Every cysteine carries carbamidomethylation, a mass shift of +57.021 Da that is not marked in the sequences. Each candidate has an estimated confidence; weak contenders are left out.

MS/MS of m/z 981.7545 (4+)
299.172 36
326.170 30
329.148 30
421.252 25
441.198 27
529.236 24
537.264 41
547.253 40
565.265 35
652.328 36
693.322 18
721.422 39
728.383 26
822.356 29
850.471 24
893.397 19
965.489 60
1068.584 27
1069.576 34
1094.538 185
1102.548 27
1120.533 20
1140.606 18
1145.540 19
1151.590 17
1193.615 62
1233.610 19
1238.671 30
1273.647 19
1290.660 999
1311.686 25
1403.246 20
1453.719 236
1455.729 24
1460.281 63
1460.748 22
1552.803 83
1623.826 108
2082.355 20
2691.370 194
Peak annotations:
mz,ion
1290.660,y11+
1453.719,y12+
2691.370,y23+
1094.538,y9+
1623.826,y14+
1552.803,y13+
1193.615,y10+
965.489,y8+
537.264,a6+
547.253,b6-H2O+
721.422,y6+
299.172,int. AIN
565.265,b6+
329.148,int. QEA
326.170,int. PVE
822.356,b8+
441.198,int. PVED
850.471,y7+
1120.533,b11+
893.397,b9+
1233.610,b12+
1273.647,y11-NH3+
693.322,b7+
Candidate: YGSTGVQEAINIACFNLLHLVAVYPVEDEFKLADK
Confidence: highly likely
Calculated mass: 3922.9815 Da; Bonds covered: 15 of 34; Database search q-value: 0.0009; Protein: GTP binding protein (NVIE_013600, A0A060HG46); Position in protein: 313-347; Organism: Nitrososphaera viennensis; Order taken from the database: Y1-V6, I10-N11, A13-V21, F30-K35

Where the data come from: The specimen is from Nitrososphaera viennensis EN76. Experimental condition: strain: EN76; material: cells; treatment: copper limitation (TETA chelator); time: 13 days; extract: TRIzol protein extract. Proteolysis: trypsin. MS used: Q Exactive Plus. Where isotope peaks gave a fragment's charge, it was converted to its singly charged m/z.